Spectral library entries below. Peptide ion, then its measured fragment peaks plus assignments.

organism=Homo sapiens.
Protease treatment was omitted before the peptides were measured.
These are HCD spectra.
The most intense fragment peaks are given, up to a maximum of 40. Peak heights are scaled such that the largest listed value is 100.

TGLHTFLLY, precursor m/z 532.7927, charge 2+
[110.071, 57] <H immonium>; [119.050, 12]; [120.081, 15] <F immonium>
[123.044, 8]; [136.076, 93] <Y immonium>; [165.055, 90]
[182.081, 100] <y1>; [239.115, 23] <internal HT>; [249.125, 8] <internal TF>
[251.128, 13]; [252.603, 10]; [291.795, 8]
[295.167, 16] <y2>; [315.176, 28]; [317.178, 12]
[366.702, 13]; [381.225, 23] <a4>; [386.184, 23] <internal HTF>
[391.254, 11]; [409.219, 49] <b4>; [466.247, 12]
[471.271, 8]; [482.268, 11] <y8²⁺>; [492.255, 35] <b5-H2O>
[499.277, 8]; [510.269, 67] <b5>; [585.310, 9]
[611.333, 19]; [613.316, 13]; [619.838, 9]
[629.338, 32] <a6>; [639.327, 65] <b6-H2O>; [657.334, 62] <b6>
[658.347, 16]; [669.377, 11]; [742.427, 15] <a7>
[752.415, 13] <b7-H2O>; [770.426, 30] <b7>; [777.757, 10]
[1033.320, 8]
Match probability: 0.99

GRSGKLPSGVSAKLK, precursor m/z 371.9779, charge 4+
[109.640, 5]; [129.102, 57] <y1-H2O>; [147.112, 10] <y1>
[157.097, 8]; [175.097, 17]; [185.091, 7]
[214.397, 4]; [224.103, 4] <internal PSG-H2O>; [231.123, 100]
[242.112, 6] <internal PSG>; [243.643, 6] <b5²⁺>; [252.779, 4]
[260.196, 9] <y2>; [286.187, 10]; [287.171, 6] <internal SAK>
[291.180, 8] <b6-H2O²⁺>; [300.185, 18] <b6²⁺>; [318.830, 4]
[330.922, 4]; [347.295, 4]; [354.279, 7]
[358.182, 8] <b4>; [375.210, 14]; [389.842, 16]
[395.245, 4] <y8²⁺>; [406.740, 7]; [444.272, 8]
[459.332, 4] <y4>; [486.279, 37] <b5>; [546.360, 16] <y5>
[571.367, 8] <a6>; [599.365, 6] <b6>; [702.453, 8] <y7>
[789.489, 11] <y8>; [811.177, 4]; [865.915, 4]
[995.716, 4]; [999.324, 4]; [1224.331, 6]
[1280.139, 4]
Match probability: 0.99